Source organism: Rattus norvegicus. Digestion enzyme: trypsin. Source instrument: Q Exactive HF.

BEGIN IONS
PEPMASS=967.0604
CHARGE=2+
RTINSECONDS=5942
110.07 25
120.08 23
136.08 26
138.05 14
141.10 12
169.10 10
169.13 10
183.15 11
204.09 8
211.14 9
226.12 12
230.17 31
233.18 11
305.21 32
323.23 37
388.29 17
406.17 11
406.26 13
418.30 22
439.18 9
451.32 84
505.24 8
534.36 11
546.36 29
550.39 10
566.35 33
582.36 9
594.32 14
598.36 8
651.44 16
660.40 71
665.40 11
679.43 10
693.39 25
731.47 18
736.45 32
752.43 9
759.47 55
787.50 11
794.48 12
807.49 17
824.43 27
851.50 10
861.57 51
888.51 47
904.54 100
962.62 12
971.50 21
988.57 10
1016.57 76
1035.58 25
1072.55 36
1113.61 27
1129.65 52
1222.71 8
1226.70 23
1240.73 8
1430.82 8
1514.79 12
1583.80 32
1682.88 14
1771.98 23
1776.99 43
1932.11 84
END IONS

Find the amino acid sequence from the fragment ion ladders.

The precursor at m/z 967.0604, charge 2+, has a neutral mass of 1932.106 Da.

y series, read from the C-terminus, beginning at water plus a proton (19.018):
y1 451.32: +432.30 = K(+304.21)
y2 550.39: +99.07 = V
y3 651.44: +101.05 = T
y5 861.57: +210.13 = maybe L/I + P; order not shown
y6 962.62: +101.05 = T
y8 1240.73: +278.11 = maybe D + Y, or F + M; order not shown
Intact peptide (MH+) less the final y ion: 692.38 = an unresolved gap

b fragments, read from the N-terminus, starting with one proton (1.007):
b1 406.26: +405.25 = T with the terminal +304.21
b3 594.32: +188.06 = maybe G + M, or S + T; order not shown
b4 693.39: +99.07 = V
b5 824.43: +131.04 = M
b6 971.50: +147.07 = F
b7 1072.55: +101.05 = T

The steps fix [+304.2071]-T[gap 188.06]VMFT[gap 210.13]TVK[+304.2071], where a mass stands for residues that they leave open.

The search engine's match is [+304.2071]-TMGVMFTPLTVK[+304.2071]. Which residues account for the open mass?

188.06: MG, 188.062 by calculation
210.13: PL, 210.137 by calculation
Peptide mass: 1932.107 Da (calculated).

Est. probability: 99%
Peaks accounted for: 120.08: imm. F, 305.21: tag ion, 406.26: b1, 451.32: y1, 550.39: y2, 594.32: b3, 651.44: y3, 665.40: a4, 693.39: b4, 824.43: b5, 861.57: y5, 962.62: y6, 971.50: b6, 1072.55: b7, 1222.71: y8-H2O, 1240.73: y8